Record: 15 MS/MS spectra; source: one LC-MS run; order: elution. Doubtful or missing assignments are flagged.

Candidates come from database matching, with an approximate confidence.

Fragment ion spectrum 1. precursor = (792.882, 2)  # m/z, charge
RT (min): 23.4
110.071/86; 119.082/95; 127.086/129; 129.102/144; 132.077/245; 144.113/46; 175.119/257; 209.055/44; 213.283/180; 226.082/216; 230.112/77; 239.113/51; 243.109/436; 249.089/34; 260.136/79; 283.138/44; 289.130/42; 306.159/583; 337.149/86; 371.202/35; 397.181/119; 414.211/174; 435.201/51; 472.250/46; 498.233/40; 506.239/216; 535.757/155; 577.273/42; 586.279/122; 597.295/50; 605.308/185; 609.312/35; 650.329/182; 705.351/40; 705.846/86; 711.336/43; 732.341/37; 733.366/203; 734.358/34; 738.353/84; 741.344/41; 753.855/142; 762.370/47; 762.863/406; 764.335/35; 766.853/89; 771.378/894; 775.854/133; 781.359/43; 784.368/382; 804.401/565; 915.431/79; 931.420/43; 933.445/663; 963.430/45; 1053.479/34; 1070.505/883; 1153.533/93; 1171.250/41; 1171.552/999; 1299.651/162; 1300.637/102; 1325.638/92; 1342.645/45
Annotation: 1171.552 (y_10) | 1070.505 (y_9) | 933.445 (y_8) | 306.159 (y_2) | 804.401 (y_7) | 243.109 (b_2) | 784.368 (precursor-NH3²⁺) | 175.119 (y_1) | 226.082 (b_2-NH3) | 506.239 (y_4) | 733.366 (y_6) | 605.308 (y_5) | 414.211 (b_3) | 535.757 (y_9²⁺) | 586.279 (y_10²⁺) | 397.181 (b_3-NH3) | 1153.533 (y_10-H2O) | 1325.638 (y_11-NH3) | 110.071 (H immonium) | 915.431 (y_8-H2O) | 239.113 (int. TH) | 435.201 (y_3) | 1342.645 (y_11) | 963.430 (b_8-NH3) | 781.359 (b_6) | 577.273 (y_10-H2O²⁺) | 289.130 (y_2-NH3) | 498.233 (b_4-NH3) | 764.335 (b_6-NH3) | 1053.479 (y_9-NH3)
Call: NQK(carb)THEAQVAEMR
Probability: 90%
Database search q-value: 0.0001
Residues the ladder does not order: N1-Q2

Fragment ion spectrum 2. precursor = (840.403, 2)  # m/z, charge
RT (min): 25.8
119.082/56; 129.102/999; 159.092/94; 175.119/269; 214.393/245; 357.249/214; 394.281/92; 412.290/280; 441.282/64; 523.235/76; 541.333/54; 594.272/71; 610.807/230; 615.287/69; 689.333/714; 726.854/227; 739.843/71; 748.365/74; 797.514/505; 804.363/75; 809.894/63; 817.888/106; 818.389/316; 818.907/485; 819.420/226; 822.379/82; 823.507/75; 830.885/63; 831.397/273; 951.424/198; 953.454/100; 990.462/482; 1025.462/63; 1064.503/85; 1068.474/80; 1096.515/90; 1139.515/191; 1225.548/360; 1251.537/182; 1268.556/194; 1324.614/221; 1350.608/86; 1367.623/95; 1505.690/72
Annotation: 689.333 (y_6) | 990.462 (b_8) | 831.397 (precursor-NH3²⁺) | 175.119 (y_1) | 610.807 (y_10²⁺) | 951.424 (y_8) | 1064.503 (y_9) | 804.363 (y_7) | 594.272 (b_10-H2O²⁺) | 615.287 (b_5) | 830.885 (precursor-H2O²⁺)
Call: TQNDRIFDSQNNAR picked at isotope +1
Probability: 90%
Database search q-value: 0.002
Residues the ladder does not order: T1-D4, S9-A13

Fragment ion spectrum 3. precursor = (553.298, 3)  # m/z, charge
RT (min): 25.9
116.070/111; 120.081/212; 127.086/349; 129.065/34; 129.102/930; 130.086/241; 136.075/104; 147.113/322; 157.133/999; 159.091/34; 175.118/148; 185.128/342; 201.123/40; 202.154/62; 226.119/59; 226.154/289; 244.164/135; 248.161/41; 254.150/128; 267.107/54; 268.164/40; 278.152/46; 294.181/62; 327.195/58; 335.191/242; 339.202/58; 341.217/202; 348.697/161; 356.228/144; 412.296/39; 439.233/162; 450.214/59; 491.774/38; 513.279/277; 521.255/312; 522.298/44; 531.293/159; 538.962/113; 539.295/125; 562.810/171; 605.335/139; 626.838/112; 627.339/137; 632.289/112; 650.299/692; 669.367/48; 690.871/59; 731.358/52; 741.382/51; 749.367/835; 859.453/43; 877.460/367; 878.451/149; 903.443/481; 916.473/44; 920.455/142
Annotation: 129.102 (y_1-H2O) | 147.113 (y_1) | 513.279 (b_8²⁺) | 130.086 (y_1-NH3) | 562.810 (b_9²⁺) | 348.697 (b_5²⁺) | 627.339 (b_10²⁺ isotope) | 626.838 (b_10²⁺) | 690.871 (b_11²⁺) | 278.152 (y_2)
Call: RRK(carb)PDSIEVQQMK
Probability: 35%

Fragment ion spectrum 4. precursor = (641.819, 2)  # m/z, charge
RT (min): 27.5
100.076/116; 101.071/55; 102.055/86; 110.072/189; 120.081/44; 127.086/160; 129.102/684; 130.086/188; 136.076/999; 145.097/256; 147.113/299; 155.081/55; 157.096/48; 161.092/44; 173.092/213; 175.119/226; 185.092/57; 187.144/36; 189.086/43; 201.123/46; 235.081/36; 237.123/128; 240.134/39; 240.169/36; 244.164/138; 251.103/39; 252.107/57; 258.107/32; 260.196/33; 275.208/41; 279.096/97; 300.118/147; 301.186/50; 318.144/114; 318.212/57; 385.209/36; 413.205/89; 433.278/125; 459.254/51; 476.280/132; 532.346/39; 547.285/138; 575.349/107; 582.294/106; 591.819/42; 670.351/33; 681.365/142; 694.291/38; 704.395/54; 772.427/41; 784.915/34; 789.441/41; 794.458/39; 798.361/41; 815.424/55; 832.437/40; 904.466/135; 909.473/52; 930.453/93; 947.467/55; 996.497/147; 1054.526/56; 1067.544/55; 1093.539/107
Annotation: 136.076 (Y immonium) | 129.102 (y_1-H2O) | 147.113 (y_1) | 145.097 (a_2) | 173.092 (b_2) | 130.086 (y_1-NH3) | 476.280 (y_4) | 318.144 (b_3-H2O) | 575.349 (y_5) | 279.096 (int. YD) | 930.453 (y_8-NH3) | 102.055 (E immonium) | 318.212 (y_2) | 155.081 (b_2-H2O) | 101.071 (Q immonium) | 815.424 (y_7-NH3) | 947.467 (y_8) | 704.395 (y_6) | 459.254 (y_4-NH3) | 301.186 (y_2-NH3) | 832.437 (y_7) | 251.103 (int. YD-CO) | 258.107 (int. QE)
Call: ATYDQEVSAK(carb)K
Probability: 90%
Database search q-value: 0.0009
Residues the ladder does not order: A1-T2, S8-A9

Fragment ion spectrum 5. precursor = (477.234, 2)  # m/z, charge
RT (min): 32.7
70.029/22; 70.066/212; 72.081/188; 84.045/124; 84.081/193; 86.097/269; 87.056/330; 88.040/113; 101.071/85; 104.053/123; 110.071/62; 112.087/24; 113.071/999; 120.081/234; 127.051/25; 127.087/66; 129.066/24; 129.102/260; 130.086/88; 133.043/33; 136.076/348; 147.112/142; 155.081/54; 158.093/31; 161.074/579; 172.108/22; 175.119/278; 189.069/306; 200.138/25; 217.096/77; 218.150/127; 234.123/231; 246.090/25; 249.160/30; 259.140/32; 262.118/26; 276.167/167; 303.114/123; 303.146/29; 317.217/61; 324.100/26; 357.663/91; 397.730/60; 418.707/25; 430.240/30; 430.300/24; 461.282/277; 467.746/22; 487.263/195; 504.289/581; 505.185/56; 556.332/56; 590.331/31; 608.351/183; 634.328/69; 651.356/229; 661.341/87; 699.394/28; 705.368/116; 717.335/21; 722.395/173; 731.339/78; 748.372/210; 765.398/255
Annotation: 504.289 (y_4) | 161.074 (a_2) | 87.056 (N immonium) | 189.069 (b_2) | 175.119 (y_1) | 765.398 (y_6) | 120.081 (F immonium) | 651.356 (y_5) | 748.372 (y_6-NH3) | 487.263 (y_4-NH3) | 276.167 (y_2) | 303.114 (b_3) | 104.053 (M immonium) | 634.328 (y_5-NH3) | 259.140 (y_2-NH3) | 158.093 (y_1-NH3) | 430.240 (y_3-NH3) | 112.087 (R-NH3 immonium)
Call: GMNFGK(carb)TR
Probability: 90%
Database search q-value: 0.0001
Residues the ladder does not order: G1-M2, G5-K6

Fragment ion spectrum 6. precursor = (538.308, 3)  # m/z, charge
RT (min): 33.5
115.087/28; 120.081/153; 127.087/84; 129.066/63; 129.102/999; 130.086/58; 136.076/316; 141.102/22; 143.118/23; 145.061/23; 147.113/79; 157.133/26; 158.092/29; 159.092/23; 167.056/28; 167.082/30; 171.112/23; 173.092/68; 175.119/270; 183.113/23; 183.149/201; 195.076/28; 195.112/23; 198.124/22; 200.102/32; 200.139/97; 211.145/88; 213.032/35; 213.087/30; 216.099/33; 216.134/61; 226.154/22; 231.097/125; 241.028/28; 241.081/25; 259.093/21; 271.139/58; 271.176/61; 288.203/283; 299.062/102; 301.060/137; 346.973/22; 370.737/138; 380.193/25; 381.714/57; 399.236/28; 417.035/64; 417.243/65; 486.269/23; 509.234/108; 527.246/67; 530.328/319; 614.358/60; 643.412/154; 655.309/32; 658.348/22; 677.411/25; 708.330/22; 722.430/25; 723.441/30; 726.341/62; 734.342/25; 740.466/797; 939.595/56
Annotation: 740.466 (y_6) | 530.328 (y_4) | 288.203 (y_2) | 175.119 (y_1) | 183.149 (int. PI-CO) | 643.412 (y_5) | 370.737 (y_6²⁺) | 231.097 (a_2) | 200.139 (int. KA) | 211.145 (int. PI) | 527.246 (b_5-H2O) | 417.243 (y_3) | 726.341 (b_7-H2O) | 216.134 (int. SK) | 271.176 (y_2-NH3) | 271.139 (int. AQA) | 939.595 (y_8) | 200.102 (int. AQ) | 655.309 (b_6-H2O) | 723.441 (y_6-NH3) | 158.092 (y_1-NH3) | 399.236 (y_3-H2O) | 677.411 (y_12²⁺) | 241.081 (b_2-H2O) | 198.124 (int. SK-H2O) | 226.154 (int. KP) | 259.093 (b_2)
Call: EESKAQAKPILELR picked at isotope +1
Probability: 99%
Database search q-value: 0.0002
Residues the ladder does not order: S3-Q6, A7-K8

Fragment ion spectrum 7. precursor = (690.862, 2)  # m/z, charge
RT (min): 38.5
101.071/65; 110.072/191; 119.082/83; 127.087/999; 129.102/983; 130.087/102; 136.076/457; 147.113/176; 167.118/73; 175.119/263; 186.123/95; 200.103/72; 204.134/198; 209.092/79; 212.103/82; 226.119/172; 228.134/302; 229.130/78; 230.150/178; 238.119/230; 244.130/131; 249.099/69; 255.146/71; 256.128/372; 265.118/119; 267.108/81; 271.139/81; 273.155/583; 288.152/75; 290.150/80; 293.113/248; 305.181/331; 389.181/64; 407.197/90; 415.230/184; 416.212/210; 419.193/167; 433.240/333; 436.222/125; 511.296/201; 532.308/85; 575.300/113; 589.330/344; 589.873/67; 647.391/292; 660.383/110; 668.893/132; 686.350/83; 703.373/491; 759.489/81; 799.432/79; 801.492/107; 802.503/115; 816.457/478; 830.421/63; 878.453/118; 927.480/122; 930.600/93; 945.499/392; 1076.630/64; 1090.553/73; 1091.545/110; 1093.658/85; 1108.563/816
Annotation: 129.102 (y_1-H2O) | 1108.563 (y_10) | 273.155 (b_2) | 703.373 (y_7) | 816.457 (y_8) | 136.076 (Y immonium) | 945.499 (y_9) | 256.128 (b_2-NH3) | 589.330 (y_6) | 433.240 (y_4) | 305.181 (y_3) | 228.134 (int. LN) | 293.113 (int. YE) | 416.212 (y_4-NH3) | 204.134 (y_2) | 415.230 (y_4-H2O) | 147.113 (y_1) | 419.193 (b_3-NH3) | 436.222 (b_3) | 265.118 (int. YE-CO) | 1091.545 (y_10-NH3) | 130.087 (y_1-NH3) | 186.123 (y_2-H2O) | 532.308 (y_5) | 686.350 (y_7-NH3) | 271.139 (int. NGV) | 799.432 (y_8-NH3) | 288.152 (y_3-NH3) | 1090.553 (y_10-H2O) | 255.146 (b_2-H2O) | 101.071 (Q immonium)
Call: TK(carb)YELNGVQTGK
Probability: 90%
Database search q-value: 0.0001
Residues the ladder does not order: T1-K2

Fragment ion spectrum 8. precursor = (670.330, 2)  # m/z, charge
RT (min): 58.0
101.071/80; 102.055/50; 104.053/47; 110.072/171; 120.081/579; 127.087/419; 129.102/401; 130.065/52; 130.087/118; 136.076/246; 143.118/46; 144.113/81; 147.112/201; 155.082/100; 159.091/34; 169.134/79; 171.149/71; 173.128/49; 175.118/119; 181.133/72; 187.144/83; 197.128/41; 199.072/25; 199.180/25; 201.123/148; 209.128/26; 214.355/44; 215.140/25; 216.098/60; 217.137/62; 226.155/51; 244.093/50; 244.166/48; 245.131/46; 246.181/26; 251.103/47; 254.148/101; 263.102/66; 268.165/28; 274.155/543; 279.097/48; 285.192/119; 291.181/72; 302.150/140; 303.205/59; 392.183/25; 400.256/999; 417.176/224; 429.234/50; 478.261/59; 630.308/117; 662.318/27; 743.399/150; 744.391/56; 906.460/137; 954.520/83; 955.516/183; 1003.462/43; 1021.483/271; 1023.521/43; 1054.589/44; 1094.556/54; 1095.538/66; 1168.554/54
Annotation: 400.256 (y_4) | 120.081 (F immonium) | 127.087 (int. PG-CO) | 129.102 (y_1-H2O) | 1021.483 (y_9) | 136.076 (Y immonium) | 417.176 (b_3-NH3) | 147.112 (y_1) | 743.399 (y_7) | 302.150 (b_2-NH3) | 906.460 (y_8) | 285.192 (y_3-H2O) | 130.087 (y_1-NH3) | 630.308 (y_6) | 254.148 (int. PGV) | 155.082 (int. PG) | 144.113 (a_1) | 291.181 (a_2) | 263.102 (int. FD) | 303.205 (y_3) | 1168.554 (y_10) | 279.097 (int. DY) | 251.103 (int. DY-CO) | 1003.462 (y_9-H2O) | 246.181 (y_2) | 392.183 (int. DYL)
Call: K(carb)FDYLDDPGVK
Probability: 90%
Residues the ladder does not order: none

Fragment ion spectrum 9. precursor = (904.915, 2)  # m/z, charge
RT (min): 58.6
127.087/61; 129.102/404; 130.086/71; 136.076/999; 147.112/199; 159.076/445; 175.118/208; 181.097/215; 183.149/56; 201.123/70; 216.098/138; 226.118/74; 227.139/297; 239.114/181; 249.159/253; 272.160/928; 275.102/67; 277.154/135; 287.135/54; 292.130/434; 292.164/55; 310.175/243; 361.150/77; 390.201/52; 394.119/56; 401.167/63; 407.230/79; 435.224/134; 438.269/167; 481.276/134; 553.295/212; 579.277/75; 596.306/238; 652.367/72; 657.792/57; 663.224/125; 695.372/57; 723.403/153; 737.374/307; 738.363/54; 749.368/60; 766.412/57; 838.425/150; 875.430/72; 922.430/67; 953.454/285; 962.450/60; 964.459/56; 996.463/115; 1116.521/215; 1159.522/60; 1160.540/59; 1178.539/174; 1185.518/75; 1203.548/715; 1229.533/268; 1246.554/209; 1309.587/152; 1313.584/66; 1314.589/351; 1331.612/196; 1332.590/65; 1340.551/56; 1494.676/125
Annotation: nothing assigned
Call: no peptide assigned

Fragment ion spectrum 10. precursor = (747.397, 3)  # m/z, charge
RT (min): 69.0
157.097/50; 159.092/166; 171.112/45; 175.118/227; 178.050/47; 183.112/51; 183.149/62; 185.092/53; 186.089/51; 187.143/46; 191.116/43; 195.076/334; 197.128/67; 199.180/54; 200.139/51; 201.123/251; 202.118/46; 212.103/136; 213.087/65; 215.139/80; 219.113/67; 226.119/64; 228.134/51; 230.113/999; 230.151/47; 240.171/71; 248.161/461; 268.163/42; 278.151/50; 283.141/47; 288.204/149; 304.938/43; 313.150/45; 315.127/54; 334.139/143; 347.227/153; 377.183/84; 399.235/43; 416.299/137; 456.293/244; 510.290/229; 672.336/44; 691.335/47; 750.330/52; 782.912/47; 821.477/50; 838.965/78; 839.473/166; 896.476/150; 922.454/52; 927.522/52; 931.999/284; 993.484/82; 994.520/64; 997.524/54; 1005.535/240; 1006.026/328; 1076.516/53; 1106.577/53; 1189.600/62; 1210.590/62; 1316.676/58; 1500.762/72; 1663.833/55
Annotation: 230.113 (b_2) | 248.161 (y_2) | 931.999 (y_16²⁺) | 201.123 (int. VT) | 1005.535 (y_17²⁺) | 510.290 (y_4) | 839.473 (y_14²⁺ isotope) | 347.227 (y_3) | 896.476 (y_15²⁺) | 334.139 (int. FAD) | 212.103 (b_2-H2O) | 377.183 (b_3) | 215.139 (int. LT) | 838.965 (y_14²⁺) | 197.128 (int. LT-H2O) | 219.113 (int. FA) | 213.087 (b_2-NH3) | 183.112 (int. VT-H2O) | 821.477 (y_7) | 230.151 (y_2-H2O) | 187.143 (int. LT-CO) | 202.118 (a_2) | 399.235 (int. ERL)
Call: TQFADLTENERLPTIYVTK picked at isotope +1
Probability: 90%
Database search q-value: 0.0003
Residues the ladder does not order: T1-Q2, L6-L12, P13-I15, T18-K19

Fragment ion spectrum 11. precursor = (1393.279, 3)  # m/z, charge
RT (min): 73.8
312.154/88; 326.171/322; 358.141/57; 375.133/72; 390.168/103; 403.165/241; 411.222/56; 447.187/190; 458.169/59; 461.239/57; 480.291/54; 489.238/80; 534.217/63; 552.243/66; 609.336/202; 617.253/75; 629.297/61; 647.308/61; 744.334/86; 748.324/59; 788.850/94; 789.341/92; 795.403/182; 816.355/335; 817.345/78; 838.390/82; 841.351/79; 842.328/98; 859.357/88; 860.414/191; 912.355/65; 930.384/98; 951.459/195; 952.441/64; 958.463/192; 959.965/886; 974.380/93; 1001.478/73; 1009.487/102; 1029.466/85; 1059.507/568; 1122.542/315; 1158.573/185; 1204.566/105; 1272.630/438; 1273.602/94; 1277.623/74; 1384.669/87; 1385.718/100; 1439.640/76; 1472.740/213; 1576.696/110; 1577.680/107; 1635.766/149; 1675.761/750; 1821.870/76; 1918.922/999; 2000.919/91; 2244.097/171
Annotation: 1918.922 (y_17) | 959.965 (y_17²⁺) | 1059.507 (y_9) | 1272.630 (y_11) | 326.171 (int. PEV) | 1122.542 (y_20²⁺) | 403.165 (b_3) | 1472.740 (y_13) | 609.336 (y_5) | 951.459 (y_17-NH3²⁺) | 958.463 (y_8) | 447.187 (int. PGEY) | 1158.573 (y_10) | 795.403 (y_7) | 2244.097 (y_20) | 390.168 (int. YPE) | 1009.487 (y_18²⁺) | 1385.718 (y_12) | 842.328 (b_7-NH3) | 974.380 (b_8) | 859.357 (b_7) | 489.238 (int. YPEV) | 841.351 (b_7-H2O) | 1821.870 (y_16) | 617.253 (b_5) | 375.133 (int. C(cam)VD) | 534.217 (int. PGEYS) | 647.308 (int. PGEYSI) | 480.291 (y_4)
Call: IEC(cam)VDNQDGTC(cam)DVTYYPEVPGEYSINVTYADEHVPK picked at isotope +1
Probability: 85%
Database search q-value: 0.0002
Residues the ladder does not order: I1-C3, V4-D5, N6-Q7, G9-Y16, P17-E18, G21-Y23, A30-D31, H33-K36

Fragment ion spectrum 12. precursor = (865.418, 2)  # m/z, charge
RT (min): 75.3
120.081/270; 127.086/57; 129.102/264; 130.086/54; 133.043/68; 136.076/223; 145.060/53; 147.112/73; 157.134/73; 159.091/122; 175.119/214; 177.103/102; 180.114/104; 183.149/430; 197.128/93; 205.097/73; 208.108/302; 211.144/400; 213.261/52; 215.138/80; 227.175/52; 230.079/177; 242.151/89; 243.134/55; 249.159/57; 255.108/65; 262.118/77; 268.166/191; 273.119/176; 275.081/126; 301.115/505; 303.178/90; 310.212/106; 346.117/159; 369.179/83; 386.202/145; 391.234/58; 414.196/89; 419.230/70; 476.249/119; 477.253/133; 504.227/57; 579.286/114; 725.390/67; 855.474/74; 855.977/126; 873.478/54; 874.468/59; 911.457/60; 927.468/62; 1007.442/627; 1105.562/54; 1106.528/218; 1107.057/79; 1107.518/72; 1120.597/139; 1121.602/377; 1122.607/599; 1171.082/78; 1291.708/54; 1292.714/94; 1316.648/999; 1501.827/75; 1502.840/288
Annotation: 1316.648 (y_11) | 1007.442 (y_8) | 301.115 (b_4) | 120.081 (F immonium) | 1106.528 (y_9) | 175.119 (y_1) | 230.079 (b_3) | 273.119 (a_4) | 386.202 (a_5) | 579.286 (y_4) | 310.212 (int. PIV) | 303.178 (y_2) | 242.151 (int. GAI) | 414.196 (b_5) | 504.227 (y_8²⁺) | 145.060 (a_2)
Call: N(deam)GGAIPIVPSEDFEQR
Probability: 90%
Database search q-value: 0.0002
Residues the ladder does not order: N1-G3, P6-I7, P9-D12, F13-E14

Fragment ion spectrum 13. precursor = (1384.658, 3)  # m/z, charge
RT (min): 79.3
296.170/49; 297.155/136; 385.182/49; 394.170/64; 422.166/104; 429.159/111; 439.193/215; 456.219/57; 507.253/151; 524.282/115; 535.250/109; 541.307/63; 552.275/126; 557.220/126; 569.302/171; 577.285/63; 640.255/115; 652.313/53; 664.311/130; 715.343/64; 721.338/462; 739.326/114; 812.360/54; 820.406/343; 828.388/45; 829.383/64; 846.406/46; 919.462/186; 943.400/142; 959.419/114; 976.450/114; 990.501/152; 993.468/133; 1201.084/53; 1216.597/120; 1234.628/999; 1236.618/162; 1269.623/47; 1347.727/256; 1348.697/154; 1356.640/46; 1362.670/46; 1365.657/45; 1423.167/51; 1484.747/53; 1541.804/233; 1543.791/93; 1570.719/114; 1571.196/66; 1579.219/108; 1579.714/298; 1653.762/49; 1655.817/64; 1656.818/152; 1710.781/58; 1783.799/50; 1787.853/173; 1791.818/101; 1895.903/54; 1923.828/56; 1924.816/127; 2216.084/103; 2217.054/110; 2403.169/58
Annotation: 1234.628 (y_12) | 721.338 (y_7) | 820.406 (y_8) | 1579.714 (y_30²⁺) | 1347.727 (y_13) | 1541.804 (y_15) | 439.193 (b_5-NH3) | 919.462 (y_9) | 1787.853 (y_17) | 569.302 (b_6) | 990.501 (y_10) | 1656.818 (y_16) | 993.468 (b_9) | 664.311 (y_6) | 552.275 (b_6-NH3) | 557.220 (int. PTDDQ) | 1216.597 (y_12-H2O) | 976.450 (b_9-NH3) | 1570.719 (y_30-H2O²⁺) | 429.159 (int. PTDD) | 2216.084 (y_21) | 1791.818 (y_33²⁺) | 1571.196 (y_30-NH3²⁺) | 829.383 (b_8-NH3) | 715.343 (b_7-NH3) | 577.285 (y_5) | 541.307 (a_6) | 456.219 (b_5) | 1484.747 (y_14) | 1423.167 (y_27²⁺) | 385.182 (int. NGVN) | 1356.640 (y_26-H2O²⁺) | 846.406 (b_8) | 1365.657 (y_26²⁺) | 828.388 (b_8-H2O)
Call: ANGVNIYNFPTDDQTVADTNNVMN(deam)GHLPFAVVGSSDEVK picked at isotope +1
Probability: 90%
Residues the ladder does not order: A1-N5, Y7-N8, P10-D12, Q14-D18, T19-V22, P28-F29, S35-K39

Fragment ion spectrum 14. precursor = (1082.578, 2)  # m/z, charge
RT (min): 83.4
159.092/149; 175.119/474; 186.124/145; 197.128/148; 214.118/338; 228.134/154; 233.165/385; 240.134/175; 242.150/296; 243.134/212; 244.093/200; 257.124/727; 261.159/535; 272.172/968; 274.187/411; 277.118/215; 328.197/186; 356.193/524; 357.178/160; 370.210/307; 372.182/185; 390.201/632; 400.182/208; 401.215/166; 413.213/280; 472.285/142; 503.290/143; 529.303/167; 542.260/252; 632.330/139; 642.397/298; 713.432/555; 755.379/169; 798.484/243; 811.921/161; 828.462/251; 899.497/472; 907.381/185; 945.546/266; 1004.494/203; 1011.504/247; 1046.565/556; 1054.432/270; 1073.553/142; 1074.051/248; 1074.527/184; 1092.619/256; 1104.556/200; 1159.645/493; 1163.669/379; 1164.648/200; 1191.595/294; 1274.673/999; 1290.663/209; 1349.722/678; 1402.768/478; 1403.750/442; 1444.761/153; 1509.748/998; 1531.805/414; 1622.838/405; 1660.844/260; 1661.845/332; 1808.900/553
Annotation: 1274.673 (y_11) | 272.172 (y_2) | 390.201 (b_3) | 1046.565 (y_9) | 713.432 (y_6) | 261.159 (b_2) | 1159.645 (y_10) | 1402.768 (y_12) | 175.119 (y_1) | 899.497 (y_8) | 1531.805 (y_13) | 233.165 (a_2) | 1661.845 (y_14 isotope) | 1660.844 (y_14) | 828.462 (y_7) | 1074.051 (precursor-NH3²⁺ isotope) | 1004.494 (b_8) | 357.178 (int. DLQ) | 503.290 (b_4) | 472.285 (y_4) | 1073.553 (precursor-NH3²⁺) | 632.330 (b_5)
Call: LFELEEKDLFADLQSLPR picked at isotope +1
Probability: 99%
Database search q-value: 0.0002
Residues the ladder does not order: L1-F2, L13-Q14, S15-L16

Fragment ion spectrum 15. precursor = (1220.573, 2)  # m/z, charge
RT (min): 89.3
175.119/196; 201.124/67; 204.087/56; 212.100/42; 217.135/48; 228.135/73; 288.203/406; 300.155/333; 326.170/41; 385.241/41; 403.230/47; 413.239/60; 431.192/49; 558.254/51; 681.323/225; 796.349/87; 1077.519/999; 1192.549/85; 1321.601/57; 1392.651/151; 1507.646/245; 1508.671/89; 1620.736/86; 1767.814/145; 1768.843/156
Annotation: 1077.519 (y_9) | 288.203 (y_2) | 300.155 (b_3) | 1507.646 (y_13) | 681.323 (y_5) | 175.119 (y_1) | 1392.651 (y_12) | 1767.814 (y_15) | 796.349 (y_6) | 1620.736 (y_14) | 1192.549 (y_10) | 413.239 (b_4) | 1321.601 (y_11) | 403.230 (y_3)
Call: ALDLMQFIDAEDPAIDYDDIR picked at isotope +1
Probability: 98%
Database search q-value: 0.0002
Residues the ladder does not order: A1-D3, M5-Q6, P13-I15, Y17-D18

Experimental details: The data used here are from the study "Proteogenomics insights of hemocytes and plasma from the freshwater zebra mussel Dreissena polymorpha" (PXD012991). Species of origin: Dreissena polymorpha. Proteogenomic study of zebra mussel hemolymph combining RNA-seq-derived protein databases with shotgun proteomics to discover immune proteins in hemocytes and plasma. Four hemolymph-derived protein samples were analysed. Proteins were subjected to digestion with trypsin. MS instrument: Q Exactive.